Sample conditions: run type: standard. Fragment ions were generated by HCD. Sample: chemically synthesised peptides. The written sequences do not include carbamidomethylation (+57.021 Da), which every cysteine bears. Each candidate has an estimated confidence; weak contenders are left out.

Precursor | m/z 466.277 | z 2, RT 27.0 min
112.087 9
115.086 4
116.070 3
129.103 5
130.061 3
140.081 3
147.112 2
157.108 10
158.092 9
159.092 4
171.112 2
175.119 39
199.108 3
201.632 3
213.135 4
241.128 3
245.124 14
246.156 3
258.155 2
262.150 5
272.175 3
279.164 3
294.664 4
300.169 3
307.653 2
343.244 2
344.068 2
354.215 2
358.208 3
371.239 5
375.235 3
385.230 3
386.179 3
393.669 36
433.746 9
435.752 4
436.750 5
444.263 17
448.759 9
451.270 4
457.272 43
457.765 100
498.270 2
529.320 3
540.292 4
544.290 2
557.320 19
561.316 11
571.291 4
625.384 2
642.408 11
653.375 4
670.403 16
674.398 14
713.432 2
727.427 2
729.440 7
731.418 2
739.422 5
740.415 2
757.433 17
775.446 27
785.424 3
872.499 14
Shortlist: {"RTIWISR": "almost certain, 99%"}
Precursor neutral mass: 930.539 Da
Interpreted peaks: 457.77 = precursor-17(2+), 457.27 = precursor-18(2+), 175.12 = y1, 775.45 = y6, 557.32 = b4, 757.43 = b6, 670.40 = b5, 245.12 = y2-17, 674.40 = y5, 561.32 = y4, 642.41 = a5, 157.11 = y1-18, 158.09 = y1-17, 112.09 = immonium R-17, 729.44 = a6, 371.24 = b3, 739.42 = b6-18, 262.15 = y2, 540.29 = b4-17, 159.09 = immonium W, 653.38 = b5-17, 279.16 = b4(2+), 241.13 = b2-17, 529.32 = a4, 358.21 = y3-17, 375.24 = y3, 300.17 = int(IW), 272.18 = int(IW-28), 544.29 = y4-17, 740.42 = b6-17, 343.24 = a3, 258.16 = b2, 354.22 = b3-17